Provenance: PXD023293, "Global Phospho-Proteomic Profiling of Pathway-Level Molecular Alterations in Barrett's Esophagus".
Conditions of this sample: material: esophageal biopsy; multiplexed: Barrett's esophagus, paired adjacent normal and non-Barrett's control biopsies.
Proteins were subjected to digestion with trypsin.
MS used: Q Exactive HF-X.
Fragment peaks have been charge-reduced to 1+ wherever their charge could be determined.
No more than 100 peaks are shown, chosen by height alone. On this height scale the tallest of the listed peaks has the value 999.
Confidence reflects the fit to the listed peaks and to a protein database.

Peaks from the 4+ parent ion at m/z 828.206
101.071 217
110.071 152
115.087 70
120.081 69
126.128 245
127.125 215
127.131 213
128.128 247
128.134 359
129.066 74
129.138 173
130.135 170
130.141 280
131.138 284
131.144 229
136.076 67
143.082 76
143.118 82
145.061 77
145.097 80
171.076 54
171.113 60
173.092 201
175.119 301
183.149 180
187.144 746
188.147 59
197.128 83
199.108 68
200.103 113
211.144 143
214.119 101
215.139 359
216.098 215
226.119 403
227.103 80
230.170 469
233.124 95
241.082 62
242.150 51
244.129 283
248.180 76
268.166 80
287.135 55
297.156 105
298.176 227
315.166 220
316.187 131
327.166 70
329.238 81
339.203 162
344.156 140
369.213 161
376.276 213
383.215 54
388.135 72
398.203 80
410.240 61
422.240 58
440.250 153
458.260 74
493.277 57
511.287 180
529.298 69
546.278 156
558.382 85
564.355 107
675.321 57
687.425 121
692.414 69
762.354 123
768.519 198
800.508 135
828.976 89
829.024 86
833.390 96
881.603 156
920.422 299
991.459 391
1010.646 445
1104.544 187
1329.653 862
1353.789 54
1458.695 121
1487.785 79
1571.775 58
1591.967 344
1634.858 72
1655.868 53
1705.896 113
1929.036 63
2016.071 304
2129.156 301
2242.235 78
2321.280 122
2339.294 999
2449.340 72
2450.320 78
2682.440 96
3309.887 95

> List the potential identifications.
- TLTAAAVSGAQPILSK[TMT6plex]LEPQIASASEYAHR [0.99]

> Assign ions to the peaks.
2339.29 [y(19)], 1329.65 [y(12)], 187.14 [a(2)], 230.17 [tag ion], 226.12 [internal QP], 991.46 [y(9)], 215.14 [b(2)], 128.13 [tag reporter], 2016.07 [y(16)], 175.12 [y(1)], 2129.16 [y(17)], 920.42 [y(8)], 131.14 [tag reporter], 244.13 [internal TAA], 130.14 [tag reporter], 128.13 [tag reporter], 126.13 [tag reporter], 131.14 [tag reporter], 298.18 [b(3)-H2O], 315.17 [internal TAAA], 101.07 [imm Q], 127.13 [tag reporter], 216.10 [internal SGA], 127.13 [tag reporter], 173.09 [internal TA], 768.52 [internal PILSK[TMT6plex]], 1104.54 [y(10)], 183.15 [internal PI-CO], 511.29 [b(6)-H2O], 129.14 [tag reporter], 130.14 [tag reporter], 339.20 [internal QPI], 369.21 [b(4)-H2O], 546.28 [y(4)], 881.60 [internal PILSK[TMT6plex]L], 440.25 [b(5)-H2O], 110.07 [imm H], 211.14 [internal PI], 344.16 [internal SGAQ], 316.19 [b(3)], 762.35 [y(6)], 2321.28 [y(19)-H2O], 687.43 [internal SK[TMT6plex]LE], 1458.70 [y(13)], 200.10 [internal AQ], 297.16 [internal AQP], 214.12 [internal AAA], 833.39 [y(7)], 2682.44 [y(23)], 558.38 [internal LSK[TMT6plex]], 197.13 [b(2)-H2O], 143.12 [internal AV-CO], 145.10 [internal TA-CO], 227.10 [internal EP], 2242.24 [y(18)], 145.06 [internal SG], 143.08 [internal AA], 129.07 [internal GA], 458.26 [b(5)], 2449.34 [y(20)-H2O], 115.09 [internal AA-CO], 529.30 [b(6)], 199.11 [internal EP-CO], 136.08 [imm Y], 1929.04 [y(15)], 410.24 [internal AQPI], 171.11 [internal AV], 188.15 [a(2) M+1], 1571.78 [y(14)], 675.32 [y(5)], 383.22 [y(3)], 242.15 [internal QI]

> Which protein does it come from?
Perilipin-3 (PLIN3, O60664), residues 69 to 98.

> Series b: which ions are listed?
b2, b3, b5 and b6.

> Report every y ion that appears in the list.
y1, y3, y4, y5, y6, y7, y8, y9, y10, y12, y13, y14, y15, y16, y17, y18, y19 and y23.